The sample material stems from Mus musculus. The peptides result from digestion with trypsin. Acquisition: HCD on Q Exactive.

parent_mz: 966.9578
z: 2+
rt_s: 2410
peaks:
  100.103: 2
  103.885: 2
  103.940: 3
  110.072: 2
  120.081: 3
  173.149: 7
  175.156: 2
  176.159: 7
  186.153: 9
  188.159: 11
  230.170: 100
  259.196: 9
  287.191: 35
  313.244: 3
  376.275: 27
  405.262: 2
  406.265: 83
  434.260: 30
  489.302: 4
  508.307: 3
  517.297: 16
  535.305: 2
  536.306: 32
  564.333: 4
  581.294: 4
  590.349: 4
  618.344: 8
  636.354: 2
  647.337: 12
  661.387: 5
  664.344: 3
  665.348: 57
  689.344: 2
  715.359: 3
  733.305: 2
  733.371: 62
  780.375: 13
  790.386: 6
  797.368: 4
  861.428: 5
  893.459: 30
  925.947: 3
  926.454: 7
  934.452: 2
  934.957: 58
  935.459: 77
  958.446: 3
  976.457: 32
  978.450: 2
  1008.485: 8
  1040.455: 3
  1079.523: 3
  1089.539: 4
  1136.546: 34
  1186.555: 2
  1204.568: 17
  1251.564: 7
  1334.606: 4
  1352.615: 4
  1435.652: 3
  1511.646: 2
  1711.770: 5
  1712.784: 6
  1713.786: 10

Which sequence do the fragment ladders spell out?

At charge 2+, a precursor m/z of 966.9578 gives a neutral mass of 1931.901 Da.

y series read C-terminus first; origin at water plus a proton (19.018):
y1 376.275: +357.257 = K(+229.16)
y2 536.306: +160.031 = C(+57.02)
y3 665.348: +129.042 = E
y4 780.375: +115.027 = D
y5 893.459: +113.084 = L/I
y6 1008.485: +115.026 = D
y7 1079.523: +71.038 = A
y8 1136.546: +57.023 = G
y9 1251.564: +115.018 = possibly D
y10 1352.615: +101.051 = T
From the last y ion to the intact peptide (MH+): 580.29 = an open gap

b ladder from the N-terminus, baseline proton = 1.007:
b1 287.191: +286.184 = G with the terminal +229.16
b2 434.260: +147.069 = F
b3 581.294: +147.034 = M(+15.99)
b5 797.368: +216.074 = a gap that may be D + T, or E + S (this step gives no order)
b(n) 1040.455: +243.087 = a gap that may be D + Q, or E + N, or G + W (this step gives no order)

Combined: (+229.16)-GFM(+15.99)T{115.018}GADLDEC(+57.02)K(+229.16). These steps give only the mass of each gap. L = Leu or Ile.

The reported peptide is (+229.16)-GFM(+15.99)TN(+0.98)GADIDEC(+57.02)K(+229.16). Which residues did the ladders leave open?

N(+0.98) weighs 115.027, for the gap of 115.018.
The peptide's calculated mass is 1931.901 Da.

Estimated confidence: secure
Annotation: 120.081 is imm(F), 230.170 is intact tag, 259.196 is a1, 287.191 is b1, 376.275 is y1, 406.265 is a2, 434.260 is b2, 517.297 is b3-64, 536.306 is y2, 581.294 is b3, 618.344 is b4-64, 647.337 is y3-18, 665.348 is y3, 733.371 is b5-64, 780.375 is y4, 797.368 is b5, 861.428 is b7-64, 893.459 is y5, 934.957 is prec-64^2, 935.459 is prec-64^2 M+1, 958.446 is prec-17^2, 976.457 is b8-64, 1008.485 is y6, 1040.455 is b8, 1079.523 is y7, 1089.539 is b9-64, 1136.546 is y8, 1204.568 is b10-64, 1251.564 is y9, 1334.606 is y10-18, 1352.615 is y10, 1435.652 is y11-64